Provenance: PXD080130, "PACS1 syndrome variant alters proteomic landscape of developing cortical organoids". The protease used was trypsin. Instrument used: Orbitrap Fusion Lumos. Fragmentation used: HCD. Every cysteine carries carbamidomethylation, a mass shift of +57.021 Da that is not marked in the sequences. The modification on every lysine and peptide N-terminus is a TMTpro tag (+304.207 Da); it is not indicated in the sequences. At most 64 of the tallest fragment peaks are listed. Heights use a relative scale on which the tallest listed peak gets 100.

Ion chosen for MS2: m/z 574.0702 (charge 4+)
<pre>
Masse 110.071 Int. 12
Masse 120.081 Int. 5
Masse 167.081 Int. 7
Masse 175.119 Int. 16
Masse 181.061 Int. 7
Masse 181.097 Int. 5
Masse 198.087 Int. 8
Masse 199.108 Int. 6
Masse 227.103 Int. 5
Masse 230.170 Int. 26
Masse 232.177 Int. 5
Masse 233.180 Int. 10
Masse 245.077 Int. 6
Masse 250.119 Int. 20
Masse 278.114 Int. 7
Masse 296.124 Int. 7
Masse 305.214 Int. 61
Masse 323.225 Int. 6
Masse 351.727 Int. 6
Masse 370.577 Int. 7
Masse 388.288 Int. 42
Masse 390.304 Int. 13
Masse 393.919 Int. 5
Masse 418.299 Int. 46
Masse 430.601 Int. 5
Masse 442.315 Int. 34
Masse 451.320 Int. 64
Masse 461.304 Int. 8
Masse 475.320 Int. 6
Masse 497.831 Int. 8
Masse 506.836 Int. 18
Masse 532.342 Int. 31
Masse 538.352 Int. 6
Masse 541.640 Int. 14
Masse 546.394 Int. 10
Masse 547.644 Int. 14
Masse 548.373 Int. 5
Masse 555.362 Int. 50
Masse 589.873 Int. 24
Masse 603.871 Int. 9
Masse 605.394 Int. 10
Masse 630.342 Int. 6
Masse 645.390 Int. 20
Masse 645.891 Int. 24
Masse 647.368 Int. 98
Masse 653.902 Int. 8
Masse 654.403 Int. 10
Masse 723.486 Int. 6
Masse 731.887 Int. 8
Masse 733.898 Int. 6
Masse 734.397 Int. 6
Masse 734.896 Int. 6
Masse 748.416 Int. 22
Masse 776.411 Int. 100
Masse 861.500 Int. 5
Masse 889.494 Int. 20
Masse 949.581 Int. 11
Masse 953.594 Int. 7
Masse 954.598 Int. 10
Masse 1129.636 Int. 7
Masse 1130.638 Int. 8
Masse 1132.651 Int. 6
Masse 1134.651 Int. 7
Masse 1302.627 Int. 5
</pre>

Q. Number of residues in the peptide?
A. The peptide is 11 residues long.

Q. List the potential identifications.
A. LNDELQS[Phospho]PEKK
Confidence: high, 99%
Competing matches: n/a

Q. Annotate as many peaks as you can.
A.
ion	m/z
int PE-28	199.108
int PE	227.103
int DE	245.077
cleaved tag	305.214
y4^3	370.577
a1	390.304
b1	418.299
y2^2	442.315
y1	451.320
y3-18^2	497.831
y3^2	506.836
b2	532.342
y4^2	555.362
y5-98^2	589.873
b3-17	630.342
b3	647.368
y6-98^2	653.902
y6-98^2 iso1	654.403
a4	748.416
b4	776.411
a5	861.500
b5	889.494

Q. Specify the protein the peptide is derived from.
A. Ankyrin-3 (ANK3, Q12955), residues 2602 to 2612.